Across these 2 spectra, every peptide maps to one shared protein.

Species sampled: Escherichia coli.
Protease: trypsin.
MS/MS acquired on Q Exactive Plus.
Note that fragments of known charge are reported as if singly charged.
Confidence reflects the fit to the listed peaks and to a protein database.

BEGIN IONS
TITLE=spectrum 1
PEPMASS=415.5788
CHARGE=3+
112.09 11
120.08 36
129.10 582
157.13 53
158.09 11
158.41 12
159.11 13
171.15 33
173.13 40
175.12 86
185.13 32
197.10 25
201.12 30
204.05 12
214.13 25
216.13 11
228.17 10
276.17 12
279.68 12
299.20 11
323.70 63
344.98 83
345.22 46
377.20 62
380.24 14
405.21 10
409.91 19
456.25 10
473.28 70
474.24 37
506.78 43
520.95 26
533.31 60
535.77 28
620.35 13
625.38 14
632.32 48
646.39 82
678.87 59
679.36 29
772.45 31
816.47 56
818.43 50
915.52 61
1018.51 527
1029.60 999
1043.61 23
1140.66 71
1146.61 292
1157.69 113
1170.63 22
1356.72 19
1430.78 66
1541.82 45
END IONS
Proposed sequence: SKGRPVFQAVR
Confidence in the match: 99%
Matched peaks:
112.09 → R-NH3 immonium
120.08 → F immonium
158.09 → y1-NH3
175.12 → y1
216.13 → b2
345.22 → y3
409.91 → p-NH3³⁺
456.25 → y4-NH3
473.28 → y4
506.78 → y9-NH3²⁺
620.35 → y5
625.38 → b6
772.45 → b7
816.47 → y7
1029.60 → y9
1140.66 → y10-NH3
1157.69 → y10

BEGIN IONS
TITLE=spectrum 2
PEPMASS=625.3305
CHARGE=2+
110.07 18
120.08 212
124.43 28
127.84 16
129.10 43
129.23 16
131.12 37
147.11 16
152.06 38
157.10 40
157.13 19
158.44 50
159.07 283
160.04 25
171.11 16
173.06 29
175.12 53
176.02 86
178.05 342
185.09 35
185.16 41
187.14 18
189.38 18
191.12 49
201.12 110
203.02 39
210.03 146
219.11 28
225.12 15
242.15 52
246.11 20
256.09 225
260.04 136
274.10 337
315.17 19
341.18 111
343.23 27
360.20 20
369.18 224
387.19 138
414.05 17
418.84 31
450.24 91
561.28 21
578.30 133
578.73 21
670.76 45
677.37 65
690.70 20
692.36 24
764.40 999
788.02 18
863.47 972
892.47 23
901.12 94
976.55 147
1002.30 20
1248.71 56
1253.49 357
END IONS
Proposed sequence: DGTIVSVQGFAR
Confidence in the match: 99%
Matched peaks:
120.08 → F immonium
173.06 → b2
175.12 → y1
191.12 → int. FA-CO
219.11 → int. FA
246.11 → a3
256.09 → b3-H2O
274.10 → b3
315.17 → int. SVQ
369.18 → b4-H2O
387.19 → b4
450.24 → y4
561.28 → y5-NH3
578.30 → y5
677.37 → y6
764.40 → y7
863.47 → y8
976.55 → y9

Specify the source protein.
Bifunctional protein PutA (putA, P09546).

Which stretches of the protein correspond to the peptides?
SKGRPVFQAVR (977-987), DGTIVSVQGFAR (1276-1287).

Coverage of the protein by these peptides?
23 of 1320 residues; coverage 2%.